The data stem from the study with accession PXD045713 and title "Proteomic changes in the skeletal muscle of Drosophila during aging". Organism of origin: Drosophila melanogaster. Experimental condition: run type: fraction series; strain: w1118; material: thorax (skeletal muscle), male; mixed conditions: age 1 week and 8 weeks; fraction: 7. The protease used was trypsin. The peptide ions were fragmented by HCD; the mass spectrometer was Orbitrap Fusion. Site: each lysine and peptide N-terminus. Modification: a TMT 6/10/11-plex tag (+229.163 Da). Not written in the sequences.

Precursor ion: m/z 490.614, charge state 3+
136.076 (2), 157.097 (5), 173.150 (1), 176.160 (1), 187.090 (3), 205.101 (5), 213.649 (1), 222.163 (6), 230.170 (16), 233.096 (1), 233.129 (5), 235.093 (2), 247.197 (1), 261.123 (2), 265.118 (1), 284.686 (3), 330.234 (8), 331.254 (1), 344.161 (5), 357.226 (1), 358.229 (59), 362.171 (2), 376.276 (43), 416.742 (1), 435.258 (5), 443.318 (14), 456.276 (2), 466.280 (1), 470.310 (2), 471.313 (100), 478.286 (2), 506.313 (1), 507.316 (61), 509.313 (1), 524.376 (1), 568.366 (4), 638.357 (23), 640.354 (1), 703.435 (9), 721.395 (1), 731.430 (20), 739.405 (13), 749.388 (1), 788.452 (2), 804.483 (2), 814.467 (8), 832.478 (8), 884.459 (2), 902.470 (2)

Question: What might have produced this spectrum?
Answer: QIPYTMMK
Match confidence: almost certain

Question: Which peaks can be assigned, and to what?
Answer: 376.276 is y(1) | 507.316 is y(2) | 638.357 is y(3) | 739.405 is y(4) | 902.470 is y(5) | 358.229 is b(1) | 471.313 is b(2) | 568.366 is b(3) | 731.430 is b(4) | 832.478 is b(5) | 721.395 is y(4)-H2O | 884.459 is y(5)-H2O | 814.467 is b(5)-H2O | 330.234 is a(1) | 443.318 is a(2) | 703.435 is a(4) | 804.483 is a(5) | 205.101 is TM-CO internal | 233.096 is TM internal | 233.129 is PY-CO internal | 261.123 is PY internal | 265.118 is YT internal | 344.161 is PYT-H2O internal | 362.171 is PYT internal | 136.076 is immonium Y | 230.170 is whole tag

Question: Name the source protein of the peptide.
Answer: Phosphate carrier protein, mitochondrial (Mpcp1, Q7JUS9), residues 237 to 244 (not unique: other genes encoding it, 1).

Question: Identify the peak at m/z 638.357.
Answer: The peak at m/z 638.357 comes from y(3), that is, the last 3 residues (MMK), charge 1+.

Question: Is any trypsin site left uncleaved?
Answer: There are none.